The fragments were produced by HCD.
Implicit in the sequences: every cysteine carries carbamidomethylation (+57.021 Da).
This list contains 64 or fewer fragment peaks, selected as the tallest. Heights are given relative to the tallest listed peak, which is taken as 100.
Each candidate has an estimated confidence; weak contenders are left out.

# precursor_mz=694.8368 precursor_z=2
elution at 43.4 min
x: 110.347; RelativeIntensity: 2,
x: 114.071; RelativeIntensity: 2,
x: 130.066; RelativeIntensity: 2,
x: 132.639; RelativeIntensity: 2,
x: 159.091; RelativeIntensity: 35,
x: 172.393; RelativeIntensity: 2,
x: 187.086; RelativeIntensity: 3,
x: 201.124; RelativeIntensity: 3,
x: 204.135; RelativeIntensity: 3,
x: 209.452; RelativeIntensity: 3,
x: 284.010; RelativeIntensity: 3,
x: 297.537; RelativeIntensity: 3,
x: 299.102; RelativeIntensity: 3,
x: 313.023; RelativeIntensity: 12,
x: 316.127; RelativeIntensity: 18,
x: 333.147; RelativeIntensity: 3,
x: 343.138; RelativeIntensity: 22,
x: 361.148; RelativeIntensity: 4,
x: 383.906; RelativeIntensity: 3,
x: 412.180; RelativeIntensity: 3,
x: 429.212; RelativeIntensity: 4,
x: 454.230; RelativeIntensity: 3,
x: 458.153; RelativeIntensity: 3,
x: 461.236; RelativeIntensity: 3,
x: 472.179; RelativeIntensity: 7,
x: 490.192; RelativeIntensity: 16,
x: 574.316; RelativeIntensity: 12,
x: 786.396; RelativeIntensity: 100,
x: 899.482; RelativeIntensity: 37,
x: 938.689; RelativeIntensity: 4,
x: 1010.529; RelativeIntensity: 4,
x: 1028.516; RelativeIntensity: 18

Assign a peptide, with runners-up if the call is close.
  SSWELPDLQEGK (prob. 99%)

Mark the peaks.
204.135,y2
461.236,y4
574.316,y5
786.396,y7
899.482,y8
1028.516,y9
361.148,b3
490.192,b4
1010.529,y9-H2O
343.138,b3-H2O
472.179,b4-H2O
316.127,internal-WE
429.212,internal-WEL
454.230,internal-PDLQ
159.091,immonium W

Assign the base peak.
m/z 786.396 corresponds to y7, i.e. the last 7 residues (PDLQEGK), charge 1+.